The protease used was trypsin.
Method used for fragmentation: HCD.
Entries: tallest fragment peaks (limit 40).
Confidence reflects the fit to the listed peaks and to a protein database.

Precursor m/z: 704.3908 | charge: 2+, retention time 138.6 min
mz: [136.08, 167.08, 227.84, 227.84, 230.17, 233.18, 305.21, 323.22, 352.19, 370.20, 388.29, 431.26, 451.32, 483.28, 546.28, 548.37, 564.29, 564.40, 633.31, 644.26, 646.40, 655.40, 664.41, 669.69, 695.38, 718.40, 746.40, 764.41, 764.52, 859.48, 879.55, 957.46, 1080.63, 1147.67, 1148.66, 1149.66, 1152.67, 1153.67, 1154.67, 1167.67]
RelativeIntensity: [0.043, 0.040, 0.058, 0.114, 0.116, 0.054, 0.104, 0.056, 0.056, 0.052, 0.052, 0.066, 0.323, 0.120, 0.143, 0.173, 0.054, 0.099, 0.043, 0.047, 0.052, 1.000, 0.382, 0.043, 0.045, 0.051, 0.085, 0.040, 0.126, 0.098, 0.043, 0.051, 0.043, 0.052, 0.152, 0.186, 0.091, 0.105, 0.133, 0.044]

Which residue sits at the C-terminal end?
Lysine (K).

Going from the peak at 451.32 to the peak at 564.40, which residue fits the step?
Here the gap is 113.08, a match for leucine or isoleucine (L/I) with its residue mass of 113.08.

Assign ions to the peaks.
y1 +K[TMTpro] = 451.32; y2 +I = 564.40; y4 +SL = 764.52; y5 +D = 879.55; b3 +[TMTpro]-GS[Phospho]D = 644.26; b6 +SLI = 957.46; b2-H3PO4 = 431.26; b3-H3PO4 = 546.28; b4-H3PO4 = 633.31; b5-H3PO4 = 746.40; b6-H3PO4 = 859.48; precursor-H3PO4++ = 655.40; precursor-H2O++ = 695.38; intact tag = 305.21

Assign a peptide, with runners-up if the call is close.
[TMTpro]-GS[Phospho]DSLIK[TMTpro]
Probability: 99%
Competing matches: none in contention